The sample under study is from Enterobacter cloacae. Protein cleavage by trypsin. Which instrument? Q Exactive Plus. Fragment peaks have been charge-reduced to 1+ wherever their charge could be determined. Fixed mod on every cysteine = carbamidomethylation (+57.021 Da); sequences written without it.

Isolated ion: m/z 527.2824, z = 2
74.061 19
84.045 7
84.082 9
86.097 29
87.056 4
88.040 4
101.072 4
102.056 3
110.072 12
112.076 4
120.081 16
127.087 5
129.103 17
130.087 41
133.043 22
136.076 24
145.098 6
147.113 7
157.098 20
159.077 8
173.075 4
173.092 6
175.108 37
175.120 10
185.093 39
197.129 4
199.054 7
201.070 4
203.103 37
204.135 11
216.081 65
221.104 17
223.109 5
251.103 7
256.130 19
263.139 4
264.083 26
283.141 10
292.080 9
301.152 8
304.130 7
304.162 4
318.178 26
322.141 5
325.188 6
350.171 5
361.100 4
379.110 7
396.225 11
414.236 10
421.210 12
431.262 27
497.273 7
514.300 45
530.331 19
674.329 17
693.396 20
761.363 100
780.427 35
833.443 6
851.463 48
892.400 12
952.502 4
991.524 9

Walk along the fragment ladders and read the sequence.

The neutral mass calculated from the precursor m/z 527.2824 and charge 2+ is 1052.550 Da.

y series from the C-terminal end, starting value H2O + H+ (19.018):
y1 147.113: +128.095 = K
y2 204.135: +57.022 = G
y3 318.178: +114.043 = N
y4 431.262: +113.084 = L/I
y5 530.331: +99.069 = V
y6 693.396: +163.065 = Y
y7 780.427: +87.031 = S
y8 851.463: +71.036 = A
Spacing between the final y ion and MH+: 202.09 = a gap, perhaps A + M, or T + T

The steps fix (202.09 Da)ASYVLNGK, where a mass stands for residues that they leave open. Leu and Ile weigh the same, so both are written L.

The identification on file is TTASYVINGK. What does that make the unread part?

202.09 Da is TT, whose residues add up to 202.095.
Its calculated mass is 1052.550 Da, and the precursor gives 1052.550.

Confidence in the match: confident, 99%
Annotation: {"a1": 74.061, "Imm-K-NH3": 84.082, "Imm-L/I": 86.097, "Imm-N": 87.056, "y1-H2O": 129.103, "y1-NH3": 130.087, "Imm-Y": 136.076, "internal-TA-CO": 145.098, "y1": 147.113, "internal-AS": 159.077, "internal-TA": 173.092, "a2": 175.108, "b2-H2O": 185.093, "b2": 203.103, "y2": 204.135, "internal-SY-CO": 223.109, "internal-SY": 251.103, "b3-H2O": 256.130, "internal-YV": 263.139, "y3-NH3": 301.152, "internal-ASY-H2O": 304.130, "y3": 318.178, "internal-ASY": 322.141, "internal-SYV": 350.171, "y4-NH3": 414.236, "internal-ASYV": 421.210, "y4": 431.262, "y5": 530.331, "y6": 693.396, "y7": 780.427, "y8": 851.463}